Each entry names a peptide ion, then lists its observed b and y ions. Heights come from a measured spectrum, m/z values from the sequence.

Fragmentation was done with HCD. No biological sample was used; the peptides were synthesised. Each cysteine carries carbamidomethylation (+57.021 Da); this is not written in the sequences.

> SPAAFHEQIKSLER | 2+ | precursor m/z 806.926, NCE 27
[
175.119 / 47 [y1],
256.129 / 17 [b3],
327.166 / 35 [b4],
474.235 / 24 [b5],
504.278 / 14 [y4],
570.312 / 55 [y9 2+],
611.294 / 19 [b6],
643.846 / 51 [y10 2+],
679.365 / 60 [y11 2+],
714.883 / 53 [y12 2+],
740.336 / 21 [b7],
763.410 / 42 [y13 2+],
873.515 / 59 [y7],
981.479 / 18 [b9],
1002.558 / 56 [y8],
1139.617 / 100 [y9],
1286.685 / 45 [y10]
]

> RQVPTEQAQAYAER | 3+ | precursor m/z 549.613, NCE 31
[
175.119 / 16 [y1],
192.621 / 1 [b3 2+],
241.148 / 4 [b4 2+],
269.635 / 4 [y4 2+],
285.167 / 8 [b2],
291.672 / 4 [b5 2+],
304.162 / 8 [y2],
356.193 / 10 [b6 2+],
369.182 / 2 [y6 2+],
375.199 / 30 [y3],
384.235 / 100 [b3],
404.701 / 1 [y7 2+],
420.222 / 15 [b7 2+],
455.741 / 24 [b8 2+],
468.730 / 1 [y8 2+],
481.288 / 2 [b4],
519.770 / 3 [b9 2+],
538.262 / 70 [y4],
555.289 / 10 [b10 2+],
582.336 / 35 [b5],
609.299 / 100 [y5],
632.302 / 6 [y11 2+],
672.339 / 1 [b12 2+],
711.378 / 54 [b6],
737.358 / 66 [y6],
808.395 / 43 [y7],
839.437 / 31 [b7],
910.474 / 17 [b8],
936.453 / 11 [y8],
1038.533 / 2 [b9],
1065.496 / 3 [y9],
1109.570 / 2 [b10],
1166.544 / 1 [y10]
]

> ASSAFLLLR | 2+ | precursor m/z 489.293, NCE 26
[
159.076 / 30 [b2],
175.119 / 9 [y1],
246.108 / 6 [b3],
288.203 / 13 [y2],
317.146 / 5 [b4],
331.223 / 11 [y5 2+],
366.742 / 2 [y6 2+],
401.287 / 17 [y3],
410.258 / 3 [y7 2+],
453.774 / 2 [y8 2+],
464.214 / 3 [b5],
514.371 / 62 [y4],
577.298 / 2 [b6],
661.440 / 100 [y5],
690.382 / 1 [b7],
732.477 / 46 [y6],
819.509 / 74 [y7],
906.541 / 11 [y8]
]